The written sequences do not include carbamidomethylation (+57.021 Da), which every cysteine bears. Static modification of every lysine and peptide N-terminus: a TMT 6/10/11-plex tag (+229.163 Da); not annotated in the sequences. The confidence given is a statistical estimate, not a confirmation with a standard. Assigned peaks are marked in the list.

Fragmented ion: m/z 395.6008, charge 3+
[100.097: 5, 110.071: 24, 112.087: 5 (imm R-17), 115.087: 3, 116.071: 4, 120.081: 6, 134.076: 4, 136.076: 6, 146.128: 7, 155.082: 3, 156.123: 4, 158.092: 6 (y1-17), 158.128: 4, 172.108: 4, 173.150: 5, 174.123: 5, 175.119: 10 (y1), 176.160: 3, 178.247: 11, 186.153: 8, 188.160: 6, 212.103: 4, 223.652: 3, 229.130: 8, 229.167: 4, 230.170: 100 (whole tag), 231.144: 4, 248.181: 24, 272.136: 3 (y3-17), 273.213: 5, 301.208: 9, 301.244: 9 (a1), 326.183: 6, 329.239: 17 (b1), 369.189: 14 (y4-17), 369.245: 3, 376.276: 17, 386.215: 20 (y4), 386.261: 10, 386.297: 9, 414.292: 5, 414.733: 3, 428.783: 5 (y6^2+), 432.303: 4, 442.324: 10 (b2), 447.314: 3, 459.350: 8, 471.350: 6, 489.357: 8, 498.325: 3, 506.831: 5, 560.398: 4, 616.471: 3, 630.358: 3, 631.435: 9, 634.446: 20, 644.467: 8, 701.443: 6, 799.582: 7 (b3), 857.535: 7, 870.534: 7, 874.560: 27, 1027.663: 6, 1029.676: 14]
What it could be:
1. VLKPGGR	90%
Mods: only the fixed ones; Molecular formula: C48[13C]8H99N13[15N]2O12; Monoisotopic mass: 1183.7807 Da; Precursor error: -0.1 ppm; Explained intensity: 35%; Bond coverage: 4 of 6; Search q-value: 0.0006; Protein: 2-methoxy-6-polyprenyl-1,4-benzoquinol methylase, mitochondrial (COQ5, Q5HYK3); Species: Homo sapiens; Order not shown by the fragments: P4-G6

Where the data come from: Source species: Homo sapiens. Sample conditions: material: secretome (cell culture supernatant). For digestion, trypsin was used. Tandem mass spectra were obtained on Q Exactive.